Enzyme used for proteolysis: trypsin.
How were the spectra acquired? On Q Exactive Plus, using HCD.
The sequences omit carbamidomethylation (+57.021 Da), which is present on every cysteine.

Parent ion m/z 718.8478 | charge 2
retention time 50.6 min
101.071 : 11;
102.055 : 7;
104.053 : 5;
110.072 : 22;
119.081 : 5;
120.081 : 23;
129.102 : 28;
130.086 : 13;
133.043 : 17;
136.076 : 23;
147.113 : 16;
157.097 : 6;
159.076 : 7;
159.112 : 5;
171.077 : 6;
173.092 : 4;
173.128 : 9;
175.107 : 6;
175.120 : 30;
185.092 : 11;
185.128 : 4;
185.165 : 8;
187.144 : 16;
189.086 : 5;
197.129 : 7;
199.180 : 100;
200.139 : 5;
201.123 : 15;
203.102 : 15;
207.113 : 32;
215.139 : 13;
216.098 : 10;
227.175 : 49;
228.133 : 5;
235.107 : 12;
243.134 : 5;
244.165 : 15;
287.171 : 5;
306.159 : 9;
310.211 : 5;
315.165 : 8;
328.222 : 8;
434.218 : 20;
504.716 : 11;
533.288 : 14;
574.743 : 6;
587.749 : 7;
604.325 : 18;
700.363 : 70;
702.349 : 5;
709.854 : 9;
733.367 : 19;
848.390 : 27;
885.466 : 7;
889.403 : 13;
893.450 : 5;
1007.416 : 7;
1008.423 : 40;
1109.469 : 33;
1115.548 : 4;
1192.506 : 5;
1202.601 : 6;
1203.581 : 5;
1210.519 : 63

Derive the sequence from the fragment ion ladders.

The precursor m/z of 718.8478 at charge 2+ translates to a neutral mass of 1435.681 Da.

From the C-terminus, the y series, with water plus one proton (19.018) as its origin:
y1 175.120: +156.102 = R
y2 306.159: +131.039 = M
y3 434.218: +128.059 = Q
y4 533.288: +99.070 = V
y5 604.325: +71.037 = A
y6 733.367: +129.042 = E
y7 848.390: +115.023 = D
y8 1008.423: +160.033 = C(+57.02)
y9 1109.469: +101.046 = T
y10 1210.519: +101.050 = T
Spacing between the final y ion and MH+: 226.17 = perhaps L/I + L/I

b ladder, starting at 1.007 for a proton, read from the N-terminus:
b2 227.175: +226.168 = perhaps L/I + L/I
b3 328.222: +101.047 = T

These steps get as far as [226.168]TTCDEAVQMR, leaving the gaps open.

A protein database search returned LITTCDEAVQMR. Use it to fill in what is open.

226.168: LI, 226.168 by calculation
Total: 1435.680 Da calculated, 1435.681 Da from the precursor.

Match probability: 99%
Assigned peaks: {"Q immonium": 101.07, "E immonium": 102.06, "M immonium": 104.05, "C(cam) immonium": 133.04, "int. TT-CO": 175.11, "y1": 175.12, "int. TT-H2O": 185.09, "int. IT-CO": 187.14, "int. IT-H2O": 197.13, "a2": 199.18, "int. VQ-CO": 200.14, "int. TT": 203.10, "int. IT": 215.14, "b2": 227.18, "int. VQ": 228.13, "y2": 306.16, "b3-H2O": 310.21, "b3": 328.22, "y3": 434.22, "y8++": 504.72, "y4": 533.29, "y5": 604.33, "y6": 733.37, "y7": 848.39, "y8": 1008.42, "y9": 1109.47, "y10-H2O": 1192.51, "y10": 1210.52}